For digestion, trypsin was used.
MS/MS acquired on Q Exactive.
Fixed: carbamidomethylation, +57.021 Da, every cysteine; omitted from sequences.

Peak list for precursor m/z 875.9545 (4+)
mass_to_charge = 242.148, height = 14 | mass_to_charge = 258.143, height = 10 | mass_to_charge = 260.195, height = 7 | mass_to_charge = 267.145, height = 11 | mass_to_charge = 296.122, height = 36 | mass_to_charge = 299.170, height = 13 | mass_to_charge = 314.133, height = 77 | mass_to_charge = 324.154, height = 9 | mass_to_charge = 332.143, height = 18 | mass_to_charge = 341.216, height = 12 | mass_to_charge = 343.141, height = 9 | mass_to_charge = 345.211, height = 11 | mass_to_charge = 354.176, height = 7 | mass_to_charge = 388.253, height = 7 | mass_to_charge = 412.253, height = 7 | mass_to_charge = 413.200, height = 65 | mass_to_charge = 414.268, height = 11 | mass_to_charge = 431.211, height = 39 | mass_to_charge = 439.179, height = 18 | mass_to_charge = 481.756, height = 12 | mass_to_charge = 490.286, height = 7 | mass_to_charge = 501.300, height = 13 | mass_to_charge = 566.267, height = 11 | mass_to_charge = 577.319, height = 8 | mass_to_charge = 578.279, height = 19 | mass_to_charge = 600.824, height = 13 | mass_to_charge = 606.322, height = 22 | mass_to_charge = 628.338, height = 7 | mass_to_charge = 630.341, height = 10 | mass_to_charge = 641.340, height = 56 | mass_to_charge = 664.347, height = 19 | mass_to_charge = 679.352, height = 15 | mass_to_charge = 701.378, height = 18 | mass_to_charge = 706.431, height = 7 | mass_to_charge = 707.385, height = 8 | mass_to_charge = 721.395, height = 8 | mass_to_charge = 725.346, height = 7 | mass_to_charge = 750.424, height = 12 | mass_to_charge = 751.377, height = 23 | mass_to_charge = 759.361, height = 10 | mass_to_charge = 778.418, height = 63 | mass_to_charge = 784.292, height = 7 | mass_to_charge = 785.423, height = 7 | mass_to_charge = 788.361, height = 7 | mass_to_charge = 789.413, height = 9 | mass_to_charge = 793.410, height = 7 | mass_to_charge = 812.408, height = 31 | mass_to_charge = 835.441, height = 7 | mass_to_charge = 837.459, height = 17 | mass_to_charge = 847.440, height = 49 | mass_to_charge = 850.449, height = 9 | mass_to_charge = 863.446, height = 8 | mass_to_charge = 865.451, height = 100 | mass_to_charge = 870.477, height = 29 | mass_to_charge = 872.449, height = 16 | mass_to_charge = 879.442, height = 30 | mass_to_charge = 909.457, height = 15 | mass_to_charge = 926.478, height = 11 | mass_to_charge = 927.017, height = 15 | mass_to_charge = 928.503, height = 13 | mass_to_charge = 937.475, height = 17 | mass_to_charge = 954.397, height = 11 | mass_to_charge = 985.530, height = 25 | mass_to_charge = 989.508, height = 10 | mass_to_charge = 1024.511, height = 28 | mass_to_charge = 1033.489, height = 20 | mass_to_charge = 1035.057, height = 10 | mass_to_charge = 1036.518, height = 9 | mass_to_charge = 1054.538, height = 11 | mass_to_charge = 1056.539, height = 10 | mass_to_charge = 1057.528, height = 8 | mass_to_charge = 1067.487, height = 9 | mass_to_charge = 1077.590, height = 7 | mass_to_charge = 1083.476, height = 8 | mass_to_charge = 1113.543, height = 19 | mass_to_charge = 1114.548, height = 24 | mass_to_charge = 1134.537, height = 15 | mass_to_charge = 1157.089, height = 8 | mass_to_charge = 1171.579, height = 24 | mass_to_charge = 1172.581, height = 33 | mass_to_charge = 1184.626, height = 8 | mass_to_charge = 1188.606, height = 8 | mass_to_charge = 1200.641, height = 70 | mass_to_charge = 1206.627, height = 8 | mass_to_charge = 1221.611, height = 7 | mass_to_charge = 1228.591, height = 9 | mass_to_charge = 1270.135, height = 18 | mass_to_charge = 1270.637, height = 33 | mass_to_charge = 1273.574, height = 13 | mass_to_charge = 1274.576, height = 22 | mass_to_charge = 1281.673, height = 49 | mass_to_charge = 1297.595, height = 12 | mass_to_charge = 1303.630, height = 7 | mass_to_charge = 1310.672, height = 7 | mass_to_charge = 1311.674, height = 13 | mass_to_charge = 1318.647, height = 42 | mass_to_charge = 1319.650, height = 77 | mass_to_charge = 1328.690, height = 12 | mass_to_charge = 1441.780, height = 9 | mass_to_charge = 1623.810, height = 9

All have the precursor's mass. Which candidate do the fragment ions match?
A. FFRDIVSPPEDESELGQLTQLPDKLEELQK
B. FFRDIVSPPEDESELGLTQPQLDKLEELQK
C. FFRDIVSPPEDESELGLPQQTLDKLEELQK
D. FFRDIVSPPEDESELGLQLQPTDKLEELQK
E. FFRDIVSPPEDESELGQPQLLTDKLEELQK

D: FFRDIVSPPEDESELGLQLQPTDKLEELQK. b and y ion matches: 18 for A, 17 for B, 17 for C, 21 for D and 16 for E.

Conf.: 99%
Peak annotations: 388.253 -> y(3) +LQK, 1200.641 -> y(10), 600.824 -> y(10)(2+), 1328.690 -> y(11) +Q, 1441.780 -> y(12) +L, 721.395 -> y(12)(2+), 785.423 -> y(13)(2+) +Q, 870.477 -> y(15)(2+) +GL, 927.017 -> y(16)(2+) +L, 1035.057 -> y(18)(2+) +SE, 1157.089 -> y(20)(2+) +DE, 1221.611 -> y(21)(2+) +E, 1270.135 -> y(22)(2+) +P, 879.442 -> y(23)(3+) +P, 566.267 -> b(4), 679.352 -> b(5) +I, 778.418 -> b(6) +V, 865.451 -> b(7) +S, 481.756 -> b(8)(2+) +P, 1188.606 -> b(10) +PE, 1303.630 -> b(11) +D, 258.143 -> y(2)-NH3, 1311.674 -> y(11)-NH3, 847.440 -> b(7)-H2O, 1171.579 -> b(10)-NH3, 267.145 -> a(2), 750.424 -> a(6), 837.459 -> a(7), 296.122 -> int. PTD-H2O, 299.170 -> int. GLQ, 314.133 -> int. PTD, 324.154 -> int. PPE, 412.253 -> int. LGLQ, 439.179 -> int. PPED, 1172.581 -> b(10)-NH3 13C, 1270.637 -> y(22)(2+) 13C